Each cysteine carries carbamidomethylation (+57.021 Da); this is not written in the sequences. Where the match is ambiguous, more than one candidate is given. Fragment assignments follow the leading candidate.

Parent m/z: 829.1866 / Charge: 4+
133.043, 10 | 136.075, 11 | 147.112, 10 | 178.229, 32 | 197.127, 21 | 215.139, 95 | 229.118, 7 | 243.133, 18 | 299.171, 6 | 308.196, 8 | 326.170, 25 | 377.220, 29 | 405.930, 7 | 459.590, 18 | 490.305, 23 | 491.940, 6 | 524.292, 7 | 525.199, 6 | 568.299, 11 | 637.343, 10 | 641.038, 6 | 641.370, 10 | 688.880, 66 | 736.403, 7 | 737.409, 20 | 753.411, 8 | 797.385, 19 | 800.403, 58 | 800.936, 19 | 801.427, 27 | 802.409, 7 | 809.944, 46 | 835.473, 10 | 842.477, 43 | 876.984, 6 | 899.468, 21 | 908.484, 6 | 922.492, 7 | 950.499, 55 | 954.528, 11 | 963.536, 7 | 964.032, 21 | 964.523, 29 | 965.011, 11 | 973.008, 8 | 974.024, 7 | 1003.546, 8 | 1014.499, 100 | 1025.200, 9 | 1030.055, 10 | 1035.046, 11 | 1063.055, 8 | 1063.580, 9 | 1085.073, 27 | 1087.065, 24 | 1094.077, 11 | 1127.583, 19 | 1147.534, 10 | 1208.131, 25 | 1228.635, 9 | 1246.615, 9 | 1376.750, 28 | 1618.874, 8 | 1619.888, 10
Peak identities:
  133.043 immonium C(cam)
  136.075 immonium Y
  147.112 y1
  215.139 a2
  229.118 internal-DL
  243.133 b2
  308.196 internal-PPI
  326.170 internal-IPD
  377.220 y3
  490.305 y4
  525.199 internal-DVYM(+15.99)
  568.299 b5
  637.343 y5
  688.880 b12-NH3++
  736.403 y6-CH4SO
  737.409 b13-NH3++
  800.403 y6
  800.936 b14-H2O++
  801.427 b14-NH3++
  809.944 b14++
  835.473 y7-CH4SO
  899.468 y7
  950.499 y8-CH4SO
  954.528 b17-H2O++
  963.536 b17++
  1014.499 y8
  1035.046 b18-NH3++
  1063.580 y9-CH4SO
  1085.073 b19-H2O++
  1087.065 y18-NH3++
  1094.077 b19++
  1127.583 y9
  1208.131 b21++
  1228.635 y10
  1376.750 b12-NH3
  1618.874 b14
  1619.888 b14 M+1
Proposed sequence: EIPDLLEKGERLPQPPICTIDVYM(+15.99)IMVK, 0.90
Modified residues: oxidation on M24
Theoretical neutral mass: 3312.7172 Da
Mass error: +0.0 ppm
Bond coverage: 13 of 27
Protein's organism: Homo sapiens
Neutral mass: 3312.717 Da
Order not fixed by the main ion series: E1-I2, P3-L5, L6-Q14, P15-I17, M26-V27

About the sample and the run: Derived from Homo sapiens. The study maps site-specific N-glycosylation of the ErbB2 receptor in gastric cancer cells and asks how ST6Gal1-mediated alpha2,6-sialylation affects trastuzumab sensitivity. ErbB2 was immunoprecipitated from NCI-N87 wild-type and three CRISPR ST6GAL1 knockout clones (two biological replicates), gel-purified and analysed by glycoproteomics. Sample details: material: ErbB2 immunoprecipitate, gel band. Digestion of the proteins employed trypsin. Fragmentation by HCD; spectra measured on Orbitrap Fusion.